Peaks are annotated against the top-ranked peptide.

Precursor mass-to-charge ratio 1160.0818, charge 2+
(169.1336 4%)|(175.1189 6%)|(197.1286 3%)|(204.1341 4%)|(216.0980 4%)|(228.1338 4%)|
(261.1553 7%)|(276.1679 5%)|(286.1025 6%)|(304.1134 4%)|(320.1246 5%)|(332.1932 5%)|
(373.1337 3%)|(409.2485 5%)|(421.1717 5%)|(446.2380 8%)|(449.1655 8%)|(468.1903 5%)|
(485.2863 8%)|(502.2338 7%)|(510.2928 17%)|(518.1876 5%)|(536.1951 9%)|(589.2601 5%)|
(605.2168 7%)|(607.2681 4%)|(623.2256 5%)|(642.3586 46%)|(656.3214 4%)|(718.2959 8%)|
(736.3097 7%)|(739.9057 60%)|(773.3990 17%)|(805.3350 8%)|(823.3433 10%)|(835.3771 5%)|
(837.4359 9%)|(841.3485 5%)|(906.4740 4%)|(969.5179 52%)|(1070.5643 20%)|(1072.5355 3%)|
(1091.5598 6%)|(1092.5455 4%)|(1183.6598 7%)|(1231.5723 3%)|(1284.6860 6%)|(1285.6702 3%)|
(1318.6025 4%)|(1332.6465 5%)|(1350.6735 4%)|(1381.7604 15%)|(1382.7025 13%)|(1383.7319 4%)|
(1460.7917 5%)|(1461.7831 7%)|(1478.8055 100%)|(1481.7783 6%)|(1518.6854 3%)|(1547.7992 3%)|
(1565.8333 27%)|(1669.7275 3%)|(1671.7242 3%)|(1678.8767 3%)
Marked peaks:
  204.13 y2
  261.16 y3
  332.19 y4
  446.24 y5
  642.36 y7
  773.40 y8
  969.52 y10
  1070.56 y11
  1183.66 y12
  1284.69 y13
  1381.76 y14
  1478.81 y15
  739.91 y15 2+
  1565.83 y16
  304.11 b3
  841.35 b8
  1460.79 y15-H2O
  1461.78 y15-NH3
  286.10 b3-H2O
  449.17 b4-H2O
  536.20 b5-H2O
  623.23 b6-H2O
  736.31 b7-H2O
  823.34 b8-H2O
  1231.57 b12-H2O
  169.13 int PV-CO
  197.13 int PV
  510.29 int PPTLT
Top hit: ESSYSSLSPPTLTPVMPVNAGGK, 99%
PTMs: none | Chemical formula: C101H163N25O35S | Calculated monoisotopic mass: 2318.1464 Da | Precursor error: +1.1 ppm | Backbone bonds with an ion: 14 of 22 | Protein match: Probable JmjC domain-containing histone demethylation protein 2C (Jmjd1c, Q69ZK6) | Taxon: Mus musculus | Precursor neutral mass: 2318.149 Da

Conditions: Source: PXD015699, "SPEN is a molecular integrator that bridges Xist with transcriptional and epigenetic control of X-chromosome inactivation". Species sampled: Mus musculus. Recorded for this sample: material: nuclear extract; extract: GFP-trap immunoprecipitate. Digested with trypsin. Fragmentation: HCD; instrument: Q Exactive HF-X.